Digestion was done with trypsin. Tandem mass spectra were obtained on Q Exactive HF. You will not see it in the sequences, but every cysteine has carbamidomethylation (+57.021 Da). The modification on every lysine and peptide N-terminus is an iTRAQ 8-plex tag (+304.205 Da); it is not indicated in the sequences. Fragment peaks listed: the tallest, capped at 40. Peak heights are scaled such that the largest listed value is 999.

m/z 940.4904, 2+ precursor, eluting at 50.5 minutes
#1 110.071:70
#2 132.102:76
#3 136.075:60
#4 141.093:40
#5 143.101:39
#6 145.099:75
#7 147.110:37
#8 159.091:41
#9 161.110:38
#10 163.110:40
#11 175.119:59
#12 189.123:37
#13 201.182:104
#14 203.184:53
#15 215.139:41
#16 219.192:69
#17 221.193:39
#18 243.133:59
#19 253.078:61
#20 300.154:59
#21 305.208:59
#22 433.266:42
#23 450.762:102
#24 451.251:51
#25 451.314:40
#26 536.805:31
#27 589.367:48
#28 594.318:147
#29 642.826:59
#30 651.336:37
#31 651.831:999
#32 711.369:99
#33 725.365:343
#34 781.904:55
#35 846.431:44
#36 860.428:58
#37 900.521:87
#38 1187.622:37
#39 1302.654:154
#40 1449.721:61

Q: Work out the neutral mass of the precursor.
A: 1878.966 Da, the result of (m/z minus 1.00728) times 2.

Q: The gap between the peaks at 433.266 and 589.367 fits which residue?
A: The separation is 156.101, consistent with arginine (R) at residue mass 156.101.

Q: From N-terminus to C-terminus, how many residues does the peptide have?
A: Length: 14 residues.

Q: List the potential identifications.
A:
- QRPVDTADDFIEGL (confidence 99%)

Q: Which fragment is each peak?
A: 132.102: y1, 189.123: y2, 215.139: internal IE-28, 243.133: internal IE, 300.154: y3-18, 433.266: b1, 536.805: b7^2+, 589.367: b2, 594.318: b8^2+, 642.826: b9-18^2+, 651.831: b9^2+, 725.365: b10^2+, 781.904: b11^2+, 846.431: b12^2+, 900.521: b5, 1187.622: b8, 1302.654: b9, 1449.721: b10

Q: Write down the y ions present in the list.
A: y1 and y2.

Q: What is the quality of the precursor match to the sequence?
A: Expected m/z 940.4888; deviation +1.7 ppm.

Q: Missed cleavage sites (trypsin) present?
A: None present.